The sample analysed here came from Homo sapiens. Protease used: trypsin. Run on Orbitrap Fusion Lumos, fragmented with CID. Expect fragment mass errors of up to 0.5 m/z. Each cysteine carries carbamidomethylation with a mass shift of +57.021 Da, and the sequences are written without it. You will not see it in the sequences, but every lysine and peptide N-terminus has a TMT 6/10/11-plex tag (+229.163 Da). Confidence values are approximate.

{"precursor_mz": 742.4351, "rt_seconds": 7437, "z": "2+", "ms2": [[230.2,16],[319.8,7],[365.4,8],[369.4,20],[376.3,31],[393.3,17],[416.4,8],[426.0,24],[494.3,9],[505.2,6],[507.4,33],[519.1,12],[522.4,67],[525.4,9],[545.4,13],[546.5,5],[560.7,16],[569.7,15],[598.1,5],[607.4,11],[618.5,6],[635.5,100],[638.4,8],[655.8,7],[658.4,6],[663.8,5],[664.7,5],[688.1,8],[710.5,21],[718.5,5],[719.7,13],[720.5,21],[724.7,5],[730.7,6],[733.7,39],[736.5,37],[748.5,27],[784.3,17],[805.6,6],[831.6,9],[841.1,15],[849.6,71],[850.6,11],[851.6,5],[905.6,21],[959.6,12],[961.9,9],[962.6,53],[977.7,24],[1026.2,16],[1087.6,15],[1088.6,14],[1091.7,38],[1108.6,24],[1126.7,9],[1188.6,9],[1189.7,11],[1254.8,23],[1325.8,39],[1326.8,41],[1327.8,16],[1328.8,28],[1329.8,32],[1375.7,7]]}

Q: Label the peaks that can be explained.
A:
376.3 → y1+ +K
507.4 → y2+ +M
736.5 → y4+ +TQ
849.6 → y5+ +L
962.6 → y6+ +L
1091.7 → y7+ +E
393.3 → b1+ +Y
522.4 → b2+ +E
748.5 → b4+ +LL
977.7 → b6+ +TQ
1108.6 → b7+ +M
718.5 → y4-H2O+
416.4 → y5-H2O++
959.6 → b6-H2O+
365.4 → a1+
494.3 → a2+
607.4 → a3+
720.5 → a4+
635.5 → y3+ or b3+
831.6 → b5-H2O+ or y5-H2O+
733.7 → precursor-H2O++
850.6 → y5+ 13C

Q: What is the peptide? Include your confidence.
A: YELLTQMK (prob. 99%)

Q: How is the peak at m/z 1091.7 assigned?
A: You are looking at y7+ at m/z 1091.7, which corresponds to the last 7 residues (ELLTQMK), charge 1+.

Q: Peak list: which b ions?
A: b1, b2, b4, b6 and b7.

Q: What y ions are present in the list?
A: y1, y2, y4, y5, y6 and y7.